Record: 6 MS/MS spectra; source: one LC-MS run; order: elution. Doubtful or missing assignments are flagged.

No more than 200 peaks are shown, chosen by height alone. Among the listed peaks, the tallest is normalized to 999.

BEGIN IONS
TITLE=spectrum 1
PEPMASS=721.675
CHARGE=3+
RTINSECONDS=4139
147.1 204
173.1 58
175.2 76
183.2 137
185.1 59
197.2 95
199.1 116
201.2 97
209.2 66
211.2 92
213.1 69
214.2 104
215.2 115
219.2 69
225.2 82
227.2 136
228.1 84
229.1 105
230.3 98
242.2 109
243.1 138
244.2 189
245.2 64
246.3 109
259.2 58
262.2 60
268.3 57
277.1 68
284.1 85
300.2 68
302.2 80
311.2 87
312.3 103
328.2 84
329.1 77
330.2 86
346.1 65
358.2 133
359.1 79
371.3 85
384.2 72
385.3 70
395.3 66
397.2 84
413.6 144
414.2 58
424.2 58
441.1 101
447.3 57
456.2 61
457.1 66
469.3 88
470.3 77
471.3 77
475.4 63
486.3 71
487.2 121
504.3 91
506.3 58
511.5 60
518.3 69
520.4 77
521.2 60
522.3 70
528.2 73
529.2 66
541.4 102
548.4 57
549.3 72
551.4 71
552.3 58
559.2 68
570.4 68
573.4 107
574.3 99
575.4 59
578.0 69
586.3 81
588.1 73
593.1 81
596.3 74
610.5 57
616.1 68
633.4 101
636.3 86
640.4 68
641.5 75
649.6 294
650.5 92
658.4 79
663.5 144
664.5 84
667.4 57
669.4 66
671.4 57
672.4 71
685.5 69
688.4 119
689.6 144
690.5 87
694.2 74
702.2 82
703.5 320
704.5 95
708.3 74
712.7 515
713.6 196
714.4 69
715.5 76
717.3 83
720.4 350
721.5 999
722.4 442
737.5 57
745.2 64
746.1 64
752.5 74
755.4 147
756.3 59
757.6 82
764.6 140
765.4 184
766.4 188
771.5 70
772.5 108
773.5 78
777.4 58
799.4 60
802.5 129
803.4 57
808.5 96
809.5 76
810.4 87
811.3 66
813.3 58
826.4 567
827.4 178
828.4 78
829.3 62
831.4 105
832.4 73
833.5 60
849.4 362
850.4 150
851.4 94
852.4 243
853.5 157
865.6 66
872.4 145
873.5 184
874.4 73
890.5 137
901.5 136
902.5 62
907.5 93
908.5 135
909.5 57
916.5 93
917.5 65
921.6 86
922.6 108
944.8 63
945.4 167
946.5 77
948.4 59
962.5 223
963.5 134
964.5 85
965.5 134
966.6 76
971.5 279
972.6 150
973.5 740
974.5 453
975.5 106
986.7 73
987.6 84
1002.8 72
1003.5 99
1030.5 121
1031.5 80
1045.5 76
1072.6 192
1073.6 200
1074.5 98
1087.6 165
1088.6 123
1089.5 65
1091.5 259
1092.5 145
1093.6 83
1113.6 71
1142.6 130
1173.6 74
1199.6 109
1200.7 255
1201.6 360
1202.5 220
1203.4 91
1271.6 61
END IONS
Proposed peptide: [+42.0106]-EGRPSGEAFVELESEEEVK (prob. 70%); alternatively none of these (prob. 30%)
Ions assigned: y1 (147.1), b2 (229.1), y2 (246.3), y4-H2O (486.3), b9++ or y4-NH3 (487.2), y4 (504.3), y5 (633.4), y11++ (669.4), b7-H2O (737.5), b7 (755.4), b7 isotope (756.3), b8 (826.4), b8 isotope (827.4), y7-H2O (831.4), y7 (849.4), y7 isotope (850.4), y8 (962.5), y8 isotope (963.5), b9 (973.5), b9 isotope (974.5), b10 (1072.6), y9 (1091.5), y9 isotope (1092.5), b11 (1201.6), b11 isotope (1202.5)

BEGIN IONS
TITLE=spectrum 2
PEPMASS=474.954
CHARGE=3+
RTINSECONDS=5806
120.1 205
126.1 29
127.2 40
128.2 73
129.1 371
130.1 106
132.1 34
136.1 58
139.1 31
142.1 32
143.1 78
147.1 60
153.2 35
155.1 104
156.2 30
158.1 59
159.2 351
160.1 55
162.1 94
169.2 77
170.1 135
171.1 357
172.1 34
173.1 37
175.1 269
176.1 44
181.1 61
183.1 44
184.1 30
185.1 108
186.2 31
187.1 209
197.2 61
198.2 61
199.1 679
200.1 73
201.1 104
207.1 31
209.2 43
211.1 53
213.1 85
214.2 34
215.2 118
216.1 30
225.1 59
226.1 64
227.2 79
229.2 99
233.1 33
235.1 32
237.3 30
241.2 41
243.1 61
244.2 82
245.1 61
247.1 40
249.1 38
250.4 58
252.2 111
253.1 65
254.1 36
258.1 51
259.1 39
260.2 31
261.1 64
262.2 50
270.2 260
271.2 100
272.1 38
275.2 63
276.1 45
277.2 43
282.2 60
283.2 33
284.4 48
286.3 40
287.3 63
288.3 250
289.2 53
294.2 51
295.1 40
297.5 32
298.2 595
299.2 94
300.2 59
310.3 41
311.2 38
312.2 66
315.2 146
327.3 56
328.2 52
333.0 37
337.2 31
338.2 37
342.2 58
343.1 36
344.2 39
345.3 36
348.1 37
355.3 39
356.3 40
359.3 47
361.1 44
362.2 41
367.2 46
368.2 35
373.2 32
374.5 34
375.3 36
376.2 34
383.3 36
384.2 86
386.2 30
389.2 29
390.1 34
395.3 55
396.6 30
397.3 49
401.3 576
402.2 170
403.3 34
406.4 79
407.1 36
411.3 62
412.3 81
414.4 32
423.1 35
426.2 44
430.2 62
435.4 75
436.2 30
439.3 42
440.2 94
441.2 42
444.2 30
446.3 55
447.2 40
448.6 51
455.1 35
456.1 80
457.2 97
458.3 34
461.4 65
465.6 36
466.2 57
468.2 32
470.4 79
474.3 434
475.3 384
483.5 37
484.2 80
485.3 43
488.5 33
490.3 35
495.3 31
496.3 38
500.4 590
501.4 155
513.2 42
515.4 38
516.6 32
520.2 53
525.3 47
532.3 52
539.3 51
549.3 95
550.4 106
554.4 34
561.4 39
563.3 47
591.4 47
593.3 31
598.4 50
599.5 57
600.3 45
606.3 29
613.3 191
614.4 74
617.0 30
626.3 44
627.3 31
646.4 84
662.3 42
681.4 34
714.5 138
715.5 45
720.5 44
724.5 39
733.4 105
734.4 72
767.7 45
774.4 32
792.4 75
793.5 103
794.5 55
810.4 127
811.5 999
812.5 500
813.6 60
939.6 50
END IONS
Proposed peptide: [+26.0157]-DGVWKPTLVILR (prob. 85%); alternatively none of these (prob. 15%)
Ions assigned: b1 (142.1), immonium W (159.2), a2 (171.1), y1 (175.1), b2 (199.1), y3++ (201.1), y2-H2O or a3 (270.2), y2 (288.3), b3 (298.2), y3 (401.3), y3 isotope (402.2), b4 (484.2), y4 (500.4), y4 isotope (501.4), y5 (613.3), y5 isotope (614.4), y6 (714.5), y6 isotope (715.5), b7 (810.4), y7 (811.5), y7 isotope (812.5), y8 (939.6)

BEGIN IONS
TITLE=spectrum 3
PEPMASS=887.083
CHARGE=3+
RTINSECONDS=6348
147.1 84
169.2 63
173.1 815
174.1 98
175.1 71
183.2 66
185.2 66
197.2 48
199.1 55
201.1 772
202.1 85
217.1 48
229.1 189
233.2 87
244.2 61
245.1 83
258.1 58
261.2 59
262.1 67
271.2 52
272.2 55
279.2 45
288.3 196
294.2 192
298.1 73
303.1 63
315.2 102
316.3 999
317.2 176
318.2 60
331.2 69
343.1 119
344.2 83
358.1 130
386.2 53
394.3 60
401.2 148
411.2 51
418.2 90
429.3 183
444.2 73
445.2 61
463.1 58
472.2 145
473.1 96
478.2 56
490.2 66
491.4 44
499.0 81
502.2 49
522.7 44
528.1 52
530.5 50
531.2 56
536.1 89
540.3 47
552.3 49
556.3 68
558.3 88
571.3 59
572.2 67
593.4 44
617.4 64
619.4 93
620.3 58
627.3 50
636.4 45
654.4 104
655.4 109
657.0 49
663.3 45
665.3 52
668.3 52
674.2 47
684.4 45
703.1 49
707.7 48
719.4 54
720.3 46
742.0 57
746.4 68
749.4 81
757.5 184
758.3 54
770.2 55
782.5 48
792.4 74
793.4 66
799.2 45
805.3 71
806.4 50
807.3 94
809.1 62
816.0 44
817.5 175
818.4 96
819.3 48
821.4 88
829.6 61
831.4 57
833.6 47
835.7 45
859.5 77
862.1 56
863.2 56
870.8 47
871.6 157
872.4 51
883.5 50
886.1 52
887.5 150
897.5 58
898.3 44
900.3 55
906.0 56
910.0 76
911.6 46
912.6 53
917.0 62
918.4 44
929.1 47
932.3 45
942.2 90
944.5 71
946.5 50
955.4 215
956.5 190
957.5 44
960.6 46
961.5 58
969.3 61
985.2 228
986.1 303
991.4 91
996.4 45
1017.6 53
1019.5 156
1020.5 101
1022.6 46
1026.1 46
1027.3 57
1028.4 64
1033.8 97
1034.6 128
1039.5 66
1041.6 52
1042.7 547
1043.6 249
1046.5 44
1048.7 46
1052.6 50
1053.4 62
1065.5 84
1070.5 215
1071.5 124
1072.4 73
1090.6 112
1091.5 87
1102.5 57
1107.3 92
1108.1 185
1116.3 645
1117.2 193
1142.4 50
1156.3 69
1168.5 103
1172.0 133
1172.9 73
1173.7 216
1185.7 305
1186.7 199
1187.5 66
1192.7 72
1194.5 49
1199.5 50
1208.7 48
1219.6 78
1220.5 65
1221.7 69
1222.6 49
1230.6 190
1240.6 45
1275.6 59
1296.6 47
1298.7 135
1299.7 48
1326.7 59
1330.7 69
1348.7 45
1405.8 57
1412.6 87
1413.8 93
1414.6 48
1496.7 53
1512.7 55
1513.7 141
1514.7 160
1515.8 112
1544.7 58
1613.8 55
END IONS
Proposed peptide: SLDLFNC[+125.0477]EVTNLNDYREN[+0.9840]VFK (prob. 50%); alternatively SLDLFNC[+125.0477]EVTNLN[+0.9840]DYRENVFK (prob. 40%)
These differ only in where the modification sits.
Ions assigned for the leading candidate: y1 (147.1), a2 (173.1), b2 (201.1), a3 (288.3), y2 (294.2), b3-H2O (298.1), b3 (316.3), b4-H2O (411.2), b4 (429.3), b5-H2O (558.3), y5-H2O (619.4), y12++ (757.5), y13++ (807.3), y14++ (871.6), b7 (918.4), y7 (956.5), y7 isotope (957.5), y16++ (1042.7), y17++ (1116.3), y9-NH3 (1168.5), y9 (1185.7), y9 isotope (1186.7), y10 (1298.7), y10 isotope (1299.7), y11 (1412.6), y11 isotope (1413.8), y12 (1513.7), y12 isotope (1514.7)

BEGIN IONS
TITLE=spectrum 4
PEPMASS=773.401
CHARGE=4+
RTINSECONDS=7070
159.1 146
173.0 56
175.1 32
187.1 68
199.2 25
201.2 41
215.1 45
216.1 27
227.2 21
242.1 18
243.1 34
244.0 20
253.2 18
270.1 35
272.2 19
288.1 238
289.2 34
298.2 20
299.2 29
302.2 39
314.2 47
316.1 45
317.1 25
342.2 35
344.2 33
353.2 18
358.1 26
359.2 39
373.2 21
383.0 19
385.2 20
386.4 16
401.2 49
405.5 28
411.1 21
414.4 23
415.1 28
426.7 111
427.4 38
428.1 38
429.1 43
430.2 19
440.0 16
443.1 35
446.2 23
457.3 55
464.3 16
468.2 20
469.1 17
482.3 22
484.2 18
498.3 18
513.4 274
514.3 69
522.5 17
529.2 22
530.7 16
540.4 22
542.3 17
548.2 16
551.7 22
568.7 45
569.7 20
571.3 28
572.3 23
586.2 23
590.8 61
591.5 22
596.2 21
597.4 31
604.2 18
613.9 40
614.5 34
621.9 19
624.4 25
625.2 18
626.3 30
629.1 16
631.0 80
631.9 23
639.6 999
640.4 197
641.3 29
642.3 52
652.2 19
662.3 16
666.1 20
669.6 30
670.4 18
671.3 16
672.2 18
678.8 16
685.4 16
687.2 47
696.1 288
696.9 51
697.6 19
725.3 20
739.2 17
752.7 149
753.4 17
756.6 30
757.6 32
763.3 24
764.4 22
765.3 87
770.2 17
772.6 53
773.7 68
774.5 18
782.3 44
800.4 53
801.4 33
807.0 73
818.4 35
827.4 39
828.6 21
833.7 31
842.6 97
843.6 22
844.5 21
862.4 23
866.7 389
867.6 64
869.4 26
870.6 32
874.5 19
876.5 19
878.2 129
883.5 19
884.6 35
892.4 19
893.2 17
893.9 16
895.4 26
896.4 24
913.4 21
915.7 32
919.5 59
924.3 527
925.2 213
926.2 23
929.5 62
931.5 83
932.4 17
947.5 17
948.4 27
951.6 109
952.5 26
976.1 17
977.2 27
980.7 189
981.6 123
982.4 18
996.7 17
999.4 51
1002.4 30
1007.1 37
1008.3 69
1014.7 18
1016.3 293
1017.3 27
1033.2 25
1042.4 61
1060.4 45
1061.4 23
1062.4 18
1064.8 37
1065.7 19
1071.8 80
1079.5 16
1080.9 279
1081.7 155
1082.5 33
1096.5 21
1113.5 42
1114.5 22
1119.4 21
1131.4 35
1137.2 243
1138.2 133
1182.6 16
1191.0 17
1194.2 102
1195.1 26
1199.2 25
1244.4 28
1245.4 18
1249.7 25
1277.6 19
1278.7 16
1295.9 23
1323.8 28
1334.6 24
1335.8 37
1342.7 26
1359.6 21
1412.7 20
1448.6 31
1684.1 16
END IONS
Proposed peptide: DGN[+0.9840]ASGTTLLEALDC[+125.0477]ILPPTRPTDKPLR (prob. 80%); alternatively none of these (prob. 20%)
Ions assigned: b2 (173.0), y1 (175.1), y2 or b3 (288.1), b4 (359.2), b5 (446.2), y4 (513.4), y4 isotope (514.3), y11++ (639.6), y12++ (696.1), y13++ or y19-H2O+++ (752.7), b9 (818.4), y14++ (866.7), y15++ (924.3), b10 (931.5), b10 isotope (932.4), y16++ (980.7), y17++ (1016.3), b11 (1060.4), b11 isotope (1061.4), y18-H2O++ (1071.8), y18++ (1080.9), b12 (1131.4), y19++ (1137.2), b14 (1359.6)

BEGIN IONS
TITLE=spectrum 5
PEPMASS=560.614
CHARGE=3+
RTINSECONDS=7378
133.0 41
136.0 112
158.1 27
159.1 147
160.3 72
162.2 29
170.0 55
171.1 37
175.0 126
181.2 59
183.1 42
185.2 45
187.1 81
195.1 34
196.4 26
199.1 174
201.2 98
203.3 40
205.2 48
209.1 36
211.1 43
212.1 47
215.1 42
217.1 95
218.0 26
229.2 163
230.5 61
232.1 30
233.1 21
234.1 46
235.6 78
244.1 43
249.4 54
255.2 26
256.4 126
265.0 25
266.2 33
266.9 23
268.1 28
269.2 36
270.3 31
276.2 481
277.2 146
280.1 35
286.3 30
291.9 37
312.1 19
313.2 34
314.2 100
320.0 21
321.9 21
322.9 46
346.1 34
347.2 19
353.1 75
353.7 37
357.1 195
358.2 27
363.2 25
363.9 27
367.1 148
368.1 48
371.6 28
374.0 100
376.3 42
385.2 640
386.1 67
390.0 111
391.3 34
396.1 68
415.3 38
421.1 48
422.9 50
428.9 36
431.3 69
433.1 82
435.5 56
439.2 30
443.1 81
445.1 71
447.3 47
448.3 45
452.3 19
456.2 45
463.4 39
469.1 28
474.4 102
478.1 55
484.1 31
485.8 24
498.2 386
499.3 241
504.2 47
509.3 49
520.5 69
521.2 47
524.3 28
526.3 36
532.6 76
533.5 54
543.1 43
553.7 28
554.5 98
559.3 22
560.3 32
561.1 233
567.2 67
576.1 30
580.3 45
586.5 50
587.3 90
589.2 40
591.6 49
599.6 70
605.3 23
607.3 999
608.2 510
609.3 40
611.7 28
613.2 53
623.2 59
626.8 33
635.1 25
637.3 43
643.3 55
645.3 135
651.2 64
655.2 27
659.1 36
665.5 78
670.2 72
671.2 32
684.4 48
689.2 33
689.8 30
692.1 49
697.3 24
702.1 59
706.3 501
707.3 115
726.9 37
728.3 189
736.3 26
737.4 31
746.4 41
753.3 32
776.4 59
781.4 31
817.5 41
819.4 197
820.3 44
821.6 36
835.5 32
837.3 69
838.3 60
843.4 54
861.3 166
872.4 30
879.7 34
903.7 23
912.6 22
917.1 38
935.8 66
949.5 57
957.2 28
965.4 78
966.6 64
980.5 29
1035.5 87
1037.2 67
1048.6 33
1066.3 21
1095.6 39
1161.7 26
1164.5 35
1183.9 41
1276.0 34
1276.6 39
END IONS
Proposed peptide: [+42.0106]-VGWIFTDLVSEDTR (prob. 85%); alternatively none of these (prob. 15%)
Ions assigned: immonium W (159.1), y1 (175.0), b2 (199.1), y2 (276.2), a3 (357.1), b3-H2O (367.1), b3-H2O isotope (368.1), b3 (385.2), b3 isotope (386.1), b4 (498.2), p-H2O+++ (554.5), y5 (607.3), y5 isotope (608.2), b5 (645.3), y6 (706.3), y6 isotope (707.3), b6 (746.4), y7 (819.4), y7 isotope (820.3), b7 (861.3), y9 (1035.5)

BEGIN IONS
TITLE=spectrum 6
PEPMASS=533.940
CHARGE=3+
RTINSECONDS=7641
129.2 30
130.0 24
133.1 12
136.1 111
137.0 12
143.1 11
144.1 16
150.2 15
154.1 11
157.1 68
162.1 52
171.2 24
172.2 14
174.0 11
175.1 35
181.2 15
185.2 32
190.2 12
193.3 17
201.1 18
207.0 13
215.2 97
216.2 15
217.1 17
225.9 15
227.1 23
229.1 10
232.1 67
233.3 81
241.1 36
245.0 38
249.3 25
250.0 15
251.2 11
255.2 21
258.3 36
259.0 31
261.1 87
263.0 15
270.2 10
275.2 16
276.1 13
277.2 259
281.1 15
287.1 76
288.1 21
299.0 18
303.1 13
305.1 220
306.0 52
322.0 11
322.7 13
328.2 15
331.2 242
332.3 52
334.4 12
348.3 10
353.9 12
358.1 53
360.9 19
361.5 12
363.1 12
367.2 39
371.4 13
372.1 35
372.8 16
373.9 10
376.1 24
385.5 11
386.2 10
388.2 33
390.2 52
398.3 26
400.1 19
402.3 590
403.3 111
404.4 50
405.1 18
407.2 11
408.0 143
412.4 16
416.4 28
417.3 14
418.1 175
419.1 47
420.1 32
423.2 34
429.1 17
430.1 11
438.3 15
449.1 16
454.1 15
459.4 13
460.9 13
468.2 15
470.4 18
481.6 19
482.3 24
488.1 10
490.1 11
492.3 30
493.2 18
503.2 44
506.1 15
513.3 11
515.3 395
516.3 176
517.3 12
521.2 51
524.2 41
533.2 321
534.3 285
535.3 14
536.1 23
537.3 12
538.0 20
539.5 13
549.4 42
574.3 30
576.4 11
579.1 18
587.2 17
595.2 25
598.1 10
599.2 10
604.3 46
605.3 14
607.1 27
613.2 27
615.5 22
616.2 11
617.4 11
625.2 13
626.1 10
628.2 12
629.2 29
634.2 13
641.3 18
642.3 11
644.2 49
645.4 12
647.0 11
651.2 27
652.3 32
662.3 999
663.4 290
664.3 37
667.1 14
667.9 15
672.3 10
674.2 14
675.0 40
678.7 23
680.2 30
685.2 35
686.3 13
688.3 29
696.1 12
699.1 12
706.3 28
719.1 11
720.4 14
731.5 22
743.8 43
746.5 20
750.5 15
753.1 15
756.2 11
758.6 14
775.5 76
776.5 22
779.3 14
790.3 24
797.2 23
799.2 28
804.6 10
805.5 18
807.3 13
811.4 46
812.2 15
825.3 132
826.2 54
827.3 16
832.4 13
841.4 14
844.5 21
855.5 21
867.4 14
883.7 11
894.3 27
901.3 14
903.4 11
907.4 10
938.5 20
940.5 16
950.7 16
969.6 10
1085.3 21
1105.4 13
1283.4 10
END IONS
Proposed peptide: [+42.0106]-DFLDEYIFLAVGR (prob. 85%); alternatively none of these (prob. 15%)
Ions assigned: immonium Y (136.1), y1 (175.1), y2 (232.1), a2 (277.2), b2-H2O (287.1), b2 (305.1), y3 (331.2), y7++ (388.2), a3 (390.2), y4 (402.3), y4 isotope (403.3), b3 (418.1), b3 isotope (419.1), y5 (515.3), y5 isotope (516.3), y6 or b5 (662.3), y7 (775.5), y7 isotope (776.5), b6 (825.3), b6 isotope (826.2)

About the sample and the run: Species listed for the study: Homo sapiens and Mus musculus. Sample conditions: extract: in-gel tryptic digest. Proteins were subjected to digestion with trypsin. The peptide ions were fragmented by HCD; the mass spectrometer was Orbitrap Fusion Lumos. The fragment scans are low resolution (about ±0.5 m/z).